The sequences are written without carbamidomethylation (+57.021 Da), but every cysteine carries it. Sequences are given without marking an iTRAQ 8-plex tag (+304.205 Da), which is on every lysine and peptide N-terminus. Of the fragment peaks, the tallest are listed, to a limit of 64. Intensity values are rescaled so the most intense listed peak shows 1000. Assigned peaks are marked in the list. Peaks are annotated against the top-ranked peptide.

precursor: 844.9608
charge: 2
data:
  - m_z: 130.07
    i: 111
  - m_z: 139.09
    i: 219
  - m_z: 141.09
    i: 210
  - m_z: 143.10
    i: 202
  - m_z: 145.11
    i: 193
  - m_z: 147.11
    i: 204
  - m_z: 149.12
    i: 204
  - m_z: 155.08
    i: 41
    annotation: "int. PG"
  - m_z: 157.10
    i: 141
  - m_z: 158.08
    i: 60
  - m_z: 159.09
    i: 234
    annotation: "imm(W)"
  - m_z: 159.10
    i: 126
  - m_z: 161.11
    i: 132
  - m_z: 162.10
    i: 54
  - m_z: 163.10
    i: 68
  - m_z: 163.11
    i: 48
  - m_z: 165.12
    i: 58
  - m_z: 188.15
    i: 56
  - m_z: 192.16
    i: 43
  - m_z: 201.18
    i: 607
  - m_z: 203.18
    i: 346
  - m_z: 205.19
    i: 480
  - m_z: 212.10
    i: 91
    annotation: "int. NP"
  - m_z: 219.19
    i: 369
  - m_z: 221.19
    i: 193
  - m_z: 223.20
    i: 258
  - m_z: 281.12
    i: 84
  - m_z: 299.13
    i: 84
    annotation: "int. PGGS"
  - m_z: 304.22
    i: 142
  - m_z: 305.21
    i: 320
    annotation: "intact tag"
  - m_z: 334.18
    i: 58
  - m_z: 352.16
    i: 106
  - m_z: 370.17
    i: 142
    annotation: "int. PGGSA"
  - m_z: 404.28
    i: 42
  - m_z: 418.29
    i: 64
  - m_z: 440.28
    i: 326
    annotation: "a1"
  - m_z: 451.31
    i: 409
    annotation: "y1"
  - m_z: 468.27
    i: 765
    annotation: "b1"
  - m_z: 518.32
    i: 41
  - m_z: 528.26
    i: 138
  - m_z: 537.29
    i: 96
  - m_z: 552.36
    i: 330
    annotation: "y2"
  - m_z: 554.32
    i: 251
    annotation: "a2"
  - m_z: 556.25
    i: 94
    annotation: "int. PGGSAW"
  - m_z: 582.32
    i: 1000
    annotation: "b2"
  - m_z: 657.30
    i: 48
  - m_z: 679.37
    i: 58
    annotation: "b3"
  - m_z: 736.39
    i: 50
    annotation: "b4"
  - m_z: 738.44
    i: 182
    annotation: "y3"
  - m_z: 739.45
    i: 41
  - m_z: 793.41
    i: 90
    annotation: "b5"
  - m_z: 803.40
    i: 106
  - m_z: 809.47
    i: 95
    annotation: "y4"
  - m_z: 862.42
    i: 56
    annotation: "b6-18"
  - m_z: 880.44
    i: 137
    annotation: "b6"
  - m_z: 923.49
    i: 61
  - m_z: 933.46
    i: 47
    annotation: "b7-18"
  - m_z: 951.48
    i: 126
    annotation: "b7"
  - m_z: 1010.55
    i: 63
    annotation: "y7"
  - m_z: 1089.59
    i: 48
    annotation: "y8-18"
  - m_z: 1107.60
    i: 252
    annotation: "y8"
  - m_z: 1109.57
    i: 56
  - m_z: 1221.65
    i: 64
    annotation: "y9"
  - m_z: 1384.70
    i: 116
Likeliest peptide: YNPGGSAWTK
Estimated confidence: high, 99%
Monoisotopic mass: 1687.9143 Da
Error: -4.3 ppm
Explained intensity: 49%
Backbone bonds with an ion: 9 of 9
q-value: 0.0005
Protein match: Plant heme peroxidase family profile domain-containing protein (PHATRDRAFT_47395, B7G386)
Species: Phaeodactylum tricornutum
Observed mass: 1687.907 Da

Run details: Sample source (organism): Phaeodactylum tricornutum. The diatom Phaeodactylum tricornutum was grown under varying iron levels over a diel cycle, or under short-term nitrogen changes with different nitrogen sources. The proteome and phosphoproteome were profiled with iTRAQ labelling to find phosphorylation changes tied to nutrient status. Proteolysis was carried out with trypsin. MS instrument: LTQ Orbitrap Velos.